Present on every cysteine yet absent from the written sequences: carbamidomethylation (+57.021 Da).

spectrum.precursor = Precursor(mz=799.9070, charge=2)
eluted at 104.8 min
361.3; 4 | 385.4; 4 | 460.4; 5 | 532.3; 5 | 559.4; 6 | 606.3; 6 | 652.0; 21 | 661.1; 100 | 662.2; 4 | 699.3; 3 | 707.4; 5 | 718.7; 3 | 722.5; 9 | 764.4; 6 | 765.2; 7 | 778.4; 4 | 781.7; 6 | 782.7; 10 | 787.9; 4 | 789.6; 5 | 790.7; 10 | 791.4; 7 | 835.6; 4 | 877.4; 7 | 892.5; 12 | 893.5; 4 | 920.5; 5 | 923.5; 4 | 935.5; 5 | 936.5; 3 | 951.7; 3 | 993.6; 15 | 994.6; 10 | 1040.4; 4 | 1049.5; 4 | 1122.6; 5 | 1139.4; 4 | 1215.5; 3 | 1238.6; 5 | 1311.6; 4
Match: YDPTETGLYVVSVR (confidence 0.99)
PTMs: none
Precursor error: +0.4 ppm
Matched intensity: 72%
Observed mass: 1597.799 Da
Order not fixed by the main ion series: Y1-D2, P3-T4, S12-R14
Peak identities: 661.1: y12++ | 652.0: y12-H2O++ | 993.6: y9 | 892.5: y8 | 994.6: y9 iso1 | 790.7: parent-H2O++ | 722.5: y6 | 877.4: b8 | 764.4: b7 | 559.4: y5 | 606.3: b5 | 707.4: b6 | 1238.6: b11 | 460.4: y4 | 1122.6: y10 | 361.3: y3 | 1040.4: b9 | 893.5: y8 iso1 | 835.6: y7 | 1139.4: b10

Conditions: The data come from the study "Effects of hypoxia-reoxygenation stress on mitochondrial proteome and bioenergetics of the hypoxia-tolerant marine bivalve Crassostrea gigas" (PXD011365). organism=Magallana gigas. Conditions of this sample: material: gill mitochondria; extract: phosphoprotein-enriched mitochondrial proteins. Cleaved with trypsin. Fragmentation | CID. Expect fragment mass errors of up to 0.5 m/z.